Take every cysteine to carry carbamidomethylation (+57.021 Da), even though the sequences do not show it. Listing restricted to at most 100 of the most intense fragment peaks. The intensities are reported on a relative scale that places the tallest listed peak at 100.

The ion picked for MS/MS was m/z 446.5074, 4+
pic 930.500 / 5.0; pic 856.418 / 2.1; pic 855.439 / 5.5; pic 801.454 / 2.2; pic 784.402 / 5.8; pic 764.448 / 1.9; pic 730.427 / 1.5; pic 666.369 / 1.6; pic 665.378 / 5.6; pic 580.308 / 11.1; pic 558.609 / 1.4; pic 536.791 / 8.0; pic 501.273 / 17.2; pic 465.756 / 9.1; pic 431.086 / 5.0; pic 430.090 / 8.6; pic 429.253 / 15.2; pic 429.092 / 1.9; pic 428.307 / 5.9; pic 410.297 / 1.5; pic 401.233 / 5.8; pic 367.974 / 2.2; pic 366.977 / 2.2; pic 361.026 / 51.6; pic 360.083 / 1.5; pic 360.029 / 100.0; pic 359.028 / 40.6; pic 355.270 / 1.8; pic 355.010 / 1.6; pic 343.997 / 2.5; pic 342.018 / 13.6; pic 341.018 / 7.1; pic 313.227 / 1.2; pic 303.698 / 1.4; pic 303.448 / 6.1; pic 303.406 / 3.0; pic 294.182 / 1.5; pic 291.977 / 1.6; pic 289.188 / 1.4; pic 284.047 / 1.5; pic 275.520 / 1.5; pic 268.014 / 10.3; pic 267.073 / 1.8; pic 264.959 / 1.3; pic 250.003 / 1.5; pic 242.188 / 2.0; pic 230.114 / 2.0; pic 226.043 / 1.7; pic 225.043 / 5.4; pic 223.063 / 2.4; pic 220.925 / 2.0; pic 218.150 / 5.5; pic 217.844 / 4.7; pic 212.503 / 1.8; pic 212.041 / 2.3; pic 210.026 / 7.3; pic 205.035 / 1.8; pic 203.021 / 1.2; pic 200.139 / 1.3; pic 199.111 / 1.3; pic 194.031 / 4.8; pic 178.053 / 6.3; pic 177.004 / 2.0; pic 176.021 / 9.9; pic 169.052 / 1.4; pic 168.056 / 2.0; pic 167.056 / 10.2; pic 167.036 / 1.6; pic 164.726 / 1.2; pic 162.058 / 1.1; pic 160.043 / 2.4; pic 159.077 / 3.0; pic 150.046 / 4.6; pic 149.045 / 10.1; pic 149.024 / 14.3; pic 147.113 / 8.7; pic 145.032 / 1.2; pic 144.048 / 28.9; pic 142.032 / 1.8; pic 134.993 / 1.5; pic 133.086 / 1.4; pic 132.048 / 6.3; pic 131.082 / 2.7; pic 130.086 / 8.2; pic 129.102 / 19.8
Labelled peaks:
147.113  y1 +K
218.150  y2 +A
289.188  y3 +A
730.427  y7
801.454  y8 +A
401.233  y8++
930.500  y9 +E
465.756  y9++
501.273  y10++ +A
536.791  y11++ +A
580.308  y12++ +S
242.188  b2 +LK
355.270  b3 +L
129.102  y1-H2O
130.086  y1-NH3
200.139  y2-H2O
Peptide matches:
#1 LKLPTASAAEAGREVAAK (prob. 0.99)
Modifications: none; Elemental formula: C77H135N23O25; Calculated monoisotopic mass: 1781.9999 Da; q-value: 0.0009; Source protein: DNA helicase (Dvir\GJ10883, B4M466); Protein positions: 243-260; Species: Drosophila virilis

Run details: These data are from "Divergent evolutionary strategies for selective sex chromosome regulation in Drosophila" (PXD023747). Biological source: Drosophila virilis. The digesting enzyme was trypsin. Fragmentation: HCD; instrument: Q Exactive HF.